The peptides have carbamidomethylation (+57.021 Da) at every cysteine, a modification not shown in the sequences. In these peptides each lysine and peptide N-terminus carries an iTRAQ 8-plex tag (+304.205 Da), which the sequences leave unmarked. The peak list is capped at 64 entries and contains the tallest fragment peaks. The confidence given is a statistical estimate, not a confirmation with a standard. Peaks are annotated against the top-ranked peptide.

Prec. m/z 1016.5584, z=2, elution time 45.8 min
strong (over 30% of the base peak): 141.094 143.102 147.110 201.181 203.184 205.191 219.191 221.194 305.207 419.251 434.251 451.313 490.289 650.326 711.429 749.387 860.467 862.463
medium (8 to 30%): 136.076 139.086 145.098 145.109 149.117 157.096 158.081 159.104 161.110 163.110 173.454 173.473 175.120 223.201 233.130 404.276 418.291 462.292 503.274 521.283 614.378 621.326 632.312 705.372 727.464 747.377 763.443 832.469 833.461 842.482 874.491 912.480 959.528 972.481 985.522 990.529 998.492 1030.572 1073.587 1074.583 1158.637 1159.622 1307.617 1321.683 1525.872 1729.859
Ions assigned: imm. Y 136.076, b1+ 434.251, y1+ 451.313, b2-H2O+ 503.274, b2+ 521.283, y2+ 614.378, b3-H2O+ 632.312, b3+ 650.326, y3+ 711.429, b4+ 747.377, a5+ 832.469, b5+ 860.467, y4+ 874.491, b6+ 959.528, y5-NH3+ 985.522, b7+ 1030.572, y6+ 1073.587, y6+ isotope 1074.583, b9+ 1321.683
Top hit: ESEPIVAQYPYK
Estimated confidence: very high, 99%
Next best: none
Chemical formula: C80[13C]14H146N20[15N]2O27 | Monoisotopic mass: 2031.1138 Da | Error: -5.7 ppm | Bonds covered: 11 of 11 | Termini: one end was not made by the enzyme | Stretches of unproven order: none

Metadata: Organism: Sus scrofa domesticus. Weaned piglets were fed a control diet (1.31% lysine), a lysine-deficient diet (0.83%), or a lysine-deficient diet followed by rescue with the control level, to test whether satellite cells and the mTORC1 pathway mediate lysine-driven muscle growth. Longissimus dorsi muscle from day 28 was analysed by 8-plex iTRAQ proteomics, with the three diet groups multiplexed in each run. Sample details: run type: fraction series; strain: Duroc x Landrace x Large White crossbred; material: longissimus dorsi skeletal muscle; multiplexed diets: control (1.31% lysine), lysine deficiency (0.83% lysine), lysine rescue, pooled reference; fraction: 10. Proteins were proteolysed with trypsin. Acquired on Orbitrap Fusion with HCD.